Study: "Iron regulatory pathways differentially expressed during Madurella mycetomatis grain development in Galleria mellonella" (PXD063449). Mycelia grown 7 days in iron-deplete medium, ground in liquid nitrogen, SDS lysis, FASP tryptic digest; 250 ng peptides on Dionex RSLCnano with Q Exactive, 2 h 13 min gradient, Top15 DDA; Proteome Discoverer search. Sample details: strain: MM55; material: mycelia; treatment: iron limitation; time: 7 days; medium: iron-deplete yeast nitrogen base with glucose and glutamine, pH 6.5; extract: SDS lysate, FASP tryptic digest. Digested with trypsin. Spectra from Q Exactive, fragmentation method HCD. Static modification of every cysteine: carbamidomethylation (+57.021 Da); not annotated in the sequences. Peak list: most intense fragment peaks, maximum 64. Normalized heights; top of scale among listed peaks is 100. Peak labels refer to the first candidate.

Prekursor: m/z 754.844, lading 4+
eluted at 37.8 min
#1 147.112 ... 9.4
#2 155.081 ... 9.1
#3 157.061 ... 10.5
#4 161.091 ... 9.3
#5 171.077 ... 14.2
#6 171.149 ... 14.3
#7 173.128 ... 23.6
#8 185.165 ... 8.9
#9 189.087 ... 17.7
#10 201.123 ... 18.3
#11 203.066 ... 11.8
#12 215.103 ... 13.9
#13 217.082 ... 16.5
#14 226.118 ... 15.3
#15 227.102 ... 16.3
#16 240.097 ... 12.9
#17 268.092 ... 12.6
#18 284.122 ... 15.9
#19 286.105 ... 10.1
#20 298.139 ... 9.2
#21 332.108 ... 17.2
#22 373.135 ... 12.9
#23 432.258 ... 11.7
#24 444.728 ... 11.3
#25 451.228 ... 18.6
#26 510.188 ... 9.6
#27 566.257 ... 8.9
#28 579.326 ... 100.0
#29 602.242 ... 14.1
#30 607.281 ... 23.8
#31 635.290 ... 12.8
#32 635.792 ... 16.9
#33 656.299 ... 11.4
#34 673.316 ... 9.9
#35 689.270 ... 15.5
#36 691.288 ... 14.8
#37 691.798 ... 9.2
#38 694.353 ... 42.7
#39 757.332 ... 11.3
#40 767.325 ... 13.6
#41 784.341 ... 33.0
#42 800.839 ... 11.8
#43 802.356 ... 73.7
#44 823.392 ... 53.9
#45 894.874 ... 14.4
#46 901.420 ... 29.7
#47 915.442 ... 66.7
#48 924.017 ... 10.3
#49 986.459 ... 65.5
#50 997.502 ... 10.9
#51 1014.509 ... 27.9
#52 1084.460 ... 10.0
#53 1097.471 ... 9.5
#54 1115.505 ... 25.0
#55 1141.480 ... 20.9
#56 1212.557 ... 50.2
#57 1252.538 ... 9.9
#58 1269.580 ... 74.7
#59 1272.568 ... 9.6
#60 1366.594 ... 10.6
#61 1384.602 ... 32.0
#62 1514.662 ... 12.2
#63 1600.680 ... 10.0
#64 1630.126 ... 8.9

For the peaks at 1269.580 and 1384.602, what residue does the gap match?
Taking the difference yields 115.022, in agreement with aspartate (D), residue mass 115.027.

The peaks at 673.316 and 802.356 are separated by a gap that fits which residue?
Taking the difference yields 129.040, in agreement with glutamate (E), residue mass 129.043.

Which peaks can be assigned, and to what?
147.112	y1
432.258	y3
579.326	y4
694.353	y5
823.392	y6
986.459	y7
1115.505	y8
1212.557	y9
1269.580	y10
635.290	y10(2+)
1384.602	y11
757.332	y12(2+)
1600.680	y13
800.839	y13(2+)
894.874	y15(2+)
201.123	b2
673.316	b6
802.356	b7
915.442	b8
1014.509	b9
1097.471	b20(2+)
1252.538	y10-17
1366.594	y11-18
298.139	b3-18
656.299	b6-17
784.341	b7-18
173.128	a2
155.081	int. GP
161.091	int. ST-28
171.077	int. ST-18
189.087	int. ST
203.066	int. SD
215.103	int. VD
217.082	int. SE
227.102	int. PE
284.122	int. GPE
332.108	int. SED
635.792	y10(2+)+i

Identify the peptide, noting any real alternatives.
LSDDNKEIVVDSTSEDGPEYEDFREK (0.99)

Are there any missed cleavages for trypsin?
2, on the C-terminal side of K6 and R24.